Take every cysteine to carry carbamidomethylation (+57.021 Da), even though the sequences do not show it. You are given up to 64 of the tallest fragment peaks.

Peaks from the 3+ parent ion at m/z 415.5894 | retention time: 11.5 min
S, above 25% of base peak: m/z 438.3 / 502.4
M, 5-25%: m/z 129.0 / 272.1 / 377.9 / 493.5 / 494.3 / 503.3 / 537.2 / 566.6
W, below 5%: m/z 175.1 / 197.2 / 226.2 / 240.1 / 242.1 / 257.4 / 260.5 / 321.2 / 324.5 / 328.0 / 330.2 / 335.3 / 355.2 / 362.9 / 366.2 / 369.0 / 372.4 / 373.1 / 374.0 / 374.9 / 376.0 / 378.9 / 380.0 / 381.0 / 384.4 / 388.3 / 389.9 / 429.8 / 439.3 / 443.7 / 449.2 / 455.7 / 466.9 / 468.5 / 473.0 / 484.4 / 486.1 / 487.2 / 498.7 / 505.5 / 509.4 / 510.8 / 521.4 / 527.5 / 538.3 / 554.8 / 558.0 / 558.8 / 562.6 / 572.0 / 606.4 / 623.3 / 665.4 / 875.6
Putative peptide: LKKPLQQHPR 0.99
PTMs: none | Molecular formula: C56H97N19O13 | Calculated mass: 1243.7513 Da | Mass error: -4.0 ppm | Backbone bonds with an ion: 8 of 9
Assignments: 175.1 -> y1, 242.1 -> b2, 272.1 -> y2, 377.9 -> y9(3+), 389.9 -> y6(2+), 438.3 -> y7(2+), 487.2 -> b8(2+), 493.5 -> y8-18(2+) or y8-17(2+), 502.4 -> y8(2+), 537.2 -> y4, 538.3 -> y4+i, 566.6 -> y9(2+), 665.4 -> y5, 875.6 -> y7

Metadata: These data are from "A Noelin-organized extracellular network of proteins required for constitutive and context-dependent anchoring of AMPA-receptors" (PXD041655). Organisms in this study: Mus musculus and Rattus norvegicus. Sample conditions: method: Orbitrap Elite, nanoLC-MS/MS, CID top-10, positive; genotype: wild type; treatment: affinity purification with anti-GluA1-4 antibody mix. Digest: trypsin. Ions fragmented via CID. Fragment tolerance: 0.5 m/z.